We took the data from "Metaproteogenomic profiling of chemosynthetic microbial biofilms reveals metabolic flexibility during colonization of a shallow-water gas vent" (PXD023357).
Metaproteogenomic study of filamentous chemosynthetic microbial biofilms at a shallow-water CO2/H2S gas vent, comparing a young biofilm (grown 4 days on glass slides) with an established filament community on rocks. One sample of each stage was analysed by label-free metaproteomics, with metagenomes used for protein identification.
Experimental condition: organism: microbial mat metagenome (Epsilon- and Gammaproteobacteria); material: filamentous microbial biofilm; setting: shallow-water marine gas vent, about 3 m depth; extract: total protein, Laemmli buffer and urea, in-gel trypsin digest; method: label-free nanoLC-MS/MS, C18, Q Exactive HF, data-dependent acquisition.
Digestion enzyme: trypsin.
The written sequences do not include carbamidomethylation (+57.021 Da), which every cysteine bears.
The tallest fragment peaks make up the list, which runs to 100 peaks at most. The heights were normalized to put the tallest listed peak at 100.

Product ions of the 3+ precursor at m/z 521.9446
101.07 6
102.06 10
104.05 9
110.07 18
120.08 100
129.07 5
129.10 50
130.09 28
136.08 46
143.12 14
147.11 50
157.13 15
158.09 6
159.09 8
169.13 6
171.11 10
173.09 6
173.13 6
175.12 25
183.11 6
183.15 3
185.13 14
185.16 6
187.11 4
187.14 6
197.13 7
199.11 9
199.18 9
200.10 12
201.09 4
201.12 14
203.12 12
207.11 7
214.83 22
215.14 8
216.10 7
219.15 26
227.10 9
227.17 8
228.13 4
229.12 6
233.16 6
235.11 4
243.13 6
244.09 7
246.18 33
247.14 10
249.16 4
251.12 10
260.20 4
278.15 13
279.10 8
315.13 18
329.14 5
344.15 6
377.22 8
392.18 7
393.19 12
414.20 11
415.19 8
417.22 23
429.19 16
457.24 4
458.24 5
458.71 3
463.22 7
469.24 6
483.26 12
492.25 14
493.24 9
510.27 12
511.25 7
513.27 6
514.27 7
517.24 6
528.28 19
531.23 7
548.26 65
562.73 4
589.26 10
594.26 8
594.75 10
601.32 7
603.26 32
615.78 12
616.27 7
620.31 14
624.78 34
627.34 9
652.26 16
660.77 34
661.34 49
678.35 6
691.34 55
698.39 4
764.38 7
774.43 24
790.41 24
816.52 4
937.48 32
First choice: LAGTNAVFVAQDVMK - 99%
Molecular formula: C69H114N18O21S
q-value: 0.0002
Fragment ions:
ion	m/z
Q immonium	101.07
M immonium	104.05
F immonium	120.08
y_1-18	129.10
y_1-17	130.09
y_1	147.11
a_2	157.13
b_2	185.13
y_2	278.15
internal AQD	315.13
internal AGTN	344.15
y_3	377.22
internal VAQD	414.20
b_5	457.24
y_8^2+	469.24
y_4	492.25
b_6-18	510.27
b_6-17	511.25
b_6	528.28
y_5	620.31
b_7	627.34
y_6	691.34
y_7	790.41
y_8	937.48